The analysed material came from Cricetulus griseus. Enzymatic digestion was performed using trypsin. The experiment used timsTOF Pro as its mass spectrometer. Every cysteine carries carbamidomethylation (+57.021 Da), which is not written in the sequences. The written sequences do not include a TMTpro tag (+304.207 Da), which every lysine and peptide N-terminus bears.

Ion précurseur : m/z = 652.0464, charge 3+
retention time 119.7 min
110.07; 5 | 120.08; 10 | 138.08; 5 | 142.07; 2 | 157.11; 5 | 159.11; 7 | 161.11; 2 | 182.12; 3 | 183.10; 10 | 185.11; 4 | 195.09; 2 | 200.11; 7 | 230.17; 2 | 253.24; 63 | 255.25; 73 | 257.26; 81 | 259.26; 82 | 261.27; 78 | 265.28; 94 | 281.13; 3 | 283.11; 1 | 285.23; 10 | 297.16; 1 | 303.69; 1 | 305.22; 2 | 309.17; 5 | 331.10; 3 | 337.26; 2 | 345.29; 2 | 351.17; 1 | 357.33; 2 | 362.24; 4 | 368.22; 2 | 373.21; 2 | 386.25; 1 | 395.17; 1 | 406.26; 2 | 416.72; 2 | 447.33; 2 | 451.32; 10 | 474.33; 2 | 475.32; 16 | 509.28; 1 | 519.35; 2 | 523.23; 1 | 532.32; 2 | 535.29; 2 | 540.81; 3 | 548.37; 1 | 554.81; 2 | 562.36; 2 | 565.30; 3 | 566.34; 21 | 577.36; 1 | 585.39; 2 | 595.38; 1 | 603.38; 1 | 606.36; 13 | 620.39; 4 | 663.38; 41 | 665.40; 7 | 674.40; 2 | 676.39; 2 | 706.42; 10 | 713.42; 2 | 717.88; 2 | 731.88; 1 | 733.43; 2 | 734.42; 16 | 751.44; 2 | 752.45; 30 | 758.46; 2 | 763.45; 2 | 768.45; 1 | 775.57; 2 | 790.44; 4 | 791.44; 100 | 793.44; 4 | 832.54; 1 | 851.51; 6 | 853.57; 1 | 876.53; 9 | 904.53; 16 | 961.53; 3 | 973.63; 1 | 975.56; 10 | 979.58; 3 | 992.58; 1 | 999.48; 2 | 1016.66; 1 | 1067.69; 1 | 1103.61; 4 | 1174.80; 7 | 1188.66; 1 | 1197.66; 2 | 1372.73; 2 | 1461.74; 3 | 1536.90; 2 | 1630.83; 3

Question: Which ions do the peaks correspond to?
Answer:
| m/z | ion |
|---|---|
| 305.22 | tag ion |
| 362.24 | b1 |
| 368.22 | y4-17^2+ |
| 451.32 | y1 |
| 475.32 | b2 |
| 566.34 | y2 |
| 606.36 | b3 |
| 663.38 | b4 |
| 706.42 | a5 |
| 734.42 | b5 |
| 752.45 | y4 |
| 791.44 | b6 |
| 851.51 | y5 |
| 876.53 | a7 |
| 904.53 | b7 |
| 975.56 | b8 |
| 979.58 | y6 |
| 1103.61 | b9 |

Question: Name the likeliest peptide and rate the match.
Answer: GLMGAGIAQVSVDK
Conf.: 0.99

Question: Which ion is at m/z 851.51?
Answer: The ion y5 accounts for m/z 851.51: the last 5 residues (VSVDK), charge 1+.